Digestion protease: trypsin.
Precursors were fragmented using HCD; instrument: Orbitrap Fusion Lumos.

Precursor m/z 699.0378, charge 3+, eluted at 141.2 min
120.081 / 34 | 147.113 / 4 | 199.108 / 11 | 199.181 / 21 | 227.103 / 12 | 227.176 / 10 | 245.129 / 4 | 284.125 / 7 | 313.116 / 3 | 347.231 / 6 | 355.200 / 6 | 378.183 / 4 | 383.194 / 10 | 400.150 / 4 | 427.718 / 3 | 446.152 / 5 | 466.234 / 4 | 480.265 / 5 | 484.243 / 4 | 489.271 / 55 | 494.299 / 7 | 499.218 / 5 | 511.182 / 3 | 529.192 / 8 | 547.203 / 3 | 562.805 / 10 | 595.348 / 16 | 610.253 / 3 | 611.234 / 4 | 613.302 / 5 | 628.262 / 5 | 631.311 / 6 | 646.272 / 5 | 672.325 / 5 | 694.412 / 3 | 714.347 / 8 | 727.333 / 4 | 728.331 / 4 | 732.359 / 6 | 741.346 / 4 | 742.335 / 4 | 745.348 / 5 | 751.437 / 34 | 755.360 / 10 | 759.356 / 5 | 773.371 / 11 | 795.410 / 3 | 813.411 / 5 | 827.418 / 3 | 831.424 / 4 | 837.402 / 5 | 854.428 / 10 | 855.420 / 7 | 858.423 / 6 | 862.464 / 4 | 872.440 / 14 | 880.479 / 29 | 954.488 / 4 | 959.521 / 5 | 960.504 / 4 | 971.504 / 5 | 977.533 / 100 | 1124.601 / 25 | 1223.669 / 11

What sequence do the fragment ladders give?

Precursor record: m/z 699.0378 | charge 3+ | neutral mass 2094.092 Da.

The y series is read from the C-terminus and starts from water plus a proton (19.018):
y1 147.113: +128.095 = K
y3 347.231: +200.118 = perhaps L/I + S, or T + V (order unknown)
y4 494.299: +147.068 = F
y5 595.348: +101.049 = T
y6 694.412: +99.064 = V
y7 751.437: +57.025 = G
y8 880.479: +129.042 = E
y9 977.533: +97.054 = P
y10 1124.601: +147.068 = F
y11 1223.669: +99.068 = V
Taking the last y ion from MH+ leaves 871.43 = residues not identified by this step

b series, reading in from the N-terminus, initial value a proton (1.007):
b2 227.176: +226.169 = maybe L/I + L/I
b(n) 672.325: +445.149 = residues not identified by this step
b(n) 773.371: +101.046 = T
b(n) 872.440: +99.069 = V
b(n) 971.504: +99.064 = V

Together the steps give {226.169}{445.149}TVVFPEGVTF{200.118}K, with each open stretch written as its mass.

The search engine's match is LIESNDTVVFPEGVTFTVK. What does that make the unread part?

The gap of 226.169 is LI, calculated 226.168.
The gap of 445.149 is ESND, calculated 445.144.
The gap of 200.118 is TV, calculated 200.116.
The peptide's calculated mass is 2094.088 Da.

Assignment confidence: high, 99%
Labelled peaks: 977.533 -> y(9), 489.271 -> y(9) 2+, 751.437 -> y(7), 120.081 -> immonium F, 880.479 -> y(8), 1124.601 -> y(10), 199.181 -> a(2), 595.348 -> y(5), 872.440 -> b(8), 227.103 -> internal-PE, 773.371 -> b(7), 1223.669 -> y(11), 199.108 -> internal-PE-CO, 854.428 -> b(8)-H2O, 562.805 -> y(10) 2+, 227.176 -> b(2), 383.194 -> internal-PEGV, 755.360 -> b(7)-H2O, 284.125 -> internal-PEG, 494.299 -> y(4), 631.311 -> internal-PEGVTF, 347.231 -> y(3), 959.521 -> y(9)-H2O, 672.325 -> b(6), 971.504 -> b(9), 446.152 -> internal-ESND, 480.265 -> y(9)-H2O 2+, 147.113 -> y(1), 954.488 -> b(9)-NH3, 960.504 -> y(9)-NH3, 245.129 -> internal-FP, 862.464 -> y(8)-H2O, 484.243 -> internal-PEGVT, 694.412 -> y(6)